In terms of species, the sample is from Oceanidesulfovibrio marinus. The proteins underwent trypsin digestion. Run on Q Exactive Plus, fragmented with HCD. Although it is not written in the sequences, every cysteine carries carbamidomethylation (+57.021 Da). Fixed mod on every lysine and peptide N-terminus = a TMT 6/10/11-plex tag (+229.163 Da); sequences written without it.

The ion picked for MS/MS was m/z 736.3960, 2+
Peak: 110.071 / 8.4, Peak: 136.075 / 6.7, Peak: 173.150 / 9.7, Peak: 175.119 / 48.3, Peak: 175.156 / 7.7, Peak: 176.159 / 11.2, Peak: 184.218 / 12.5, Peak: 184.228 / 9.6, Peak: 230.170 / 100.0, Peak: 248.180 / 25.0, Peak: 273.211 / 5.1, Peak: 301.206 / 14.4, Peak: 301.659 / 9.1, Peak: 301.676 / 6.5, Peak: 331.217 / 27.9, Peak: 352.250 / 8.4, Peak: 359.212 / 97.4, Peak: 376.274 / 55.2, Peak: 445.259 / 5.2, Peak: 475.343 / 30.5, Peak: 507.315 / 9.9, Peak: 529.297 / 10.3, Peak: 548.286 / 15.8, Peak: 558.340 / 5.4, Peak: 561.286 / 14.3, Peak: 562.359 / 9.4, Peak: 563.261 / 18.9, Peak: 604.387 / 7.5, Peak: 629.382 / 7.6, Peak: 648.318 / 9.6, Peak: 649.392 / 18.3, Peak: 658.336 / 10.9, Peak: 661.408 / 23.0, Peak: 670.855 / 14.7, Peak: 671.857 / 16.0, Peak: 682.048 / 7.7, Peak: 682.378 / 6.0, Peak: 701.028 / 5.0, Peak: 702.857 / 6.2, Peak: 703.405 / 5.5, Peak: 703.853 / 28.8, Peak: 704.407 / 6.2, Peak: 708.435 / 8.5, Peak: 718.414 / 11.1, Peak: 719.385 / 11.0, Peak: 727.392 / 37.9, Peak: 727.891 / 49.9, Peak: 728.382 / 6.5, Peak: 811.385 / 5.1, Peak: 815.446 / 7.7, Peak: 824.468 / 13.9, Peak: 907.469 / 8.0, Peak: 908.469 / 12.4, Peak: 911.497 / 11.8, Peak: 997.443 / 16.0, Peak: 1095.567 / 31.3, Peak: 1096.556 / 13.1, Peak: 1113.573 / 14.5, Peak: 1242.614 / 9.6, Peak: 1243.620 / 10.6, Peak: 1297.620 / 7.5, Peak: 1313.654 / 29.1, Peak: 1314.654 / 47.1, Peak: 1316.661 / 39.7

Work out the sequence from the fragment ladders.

Neutral mass 1470.777 Da (precursor m/z 736.3960, 2+).

y series, read from the C-terminus, starting from water plus a proton (19.018):
y1 376.274: +357.256 = K(+229.16)
y2 475.343: +99.069 = V
y3 604.387: +129.044 = E
y4 661.408: +57.021 = G
y5 824.468: +163.060 = Y
y6 911.497: +87.029 = S
y ion 1113.573: +202.076 = a gap that fits A + M, or D + S, or T + T (order open)
The last y ion falls 358.21 short of MH+, which corresponds to E with the terminal +229.16

b ladder, read from the N-terminal end, beginning with a proton (1.007):
b1 359.212: +358.205 = E with the terminal +229.16
b ion 561.286: +202.074 = a gap that fits A + M, or D + S (order open)
b ion 648.318: +87.032 = S
b ion 811.385: +163.067 = Y
b ion 997.443: +186.058 = a gap that fits A + D, or E + G (order open)
Gap from the last b ion to MH+ - H2O: 456.33 = a gap that fits K(+229.16) + V (order open)

These steps get as far as E[gap 202.074]SYGEVK, leaving the gaps open.

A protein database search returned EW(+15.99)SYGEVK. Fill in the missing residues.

202.074 Da is W(+15.99), whose residues add up to 202.074.
Peptide mass: 1470.776 Da (calculated).

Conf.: probable
Fragment ions:
* 136.075 = Imm-Y
* 230.170 = tag ion
* 331.217 = a1
* 359.212 = b1
* 376.274 = y1
* 475.343 = y2
* 548.286 = y7-H2O++
* 561.286 = b2
* 604.387 = y3
* 648.318 = b3
* 661.408 = y4
* 727.392 = parent-H2O++
* 727.891 = parent-H2O++ isotope
* 811.385 = b4
* 824.468 = y5
* 911.497 = y6
* 997.443 = b6
* 1095.567 = y7-H2O
* 1096.556 = y7-NH3
* 1113.573 = y7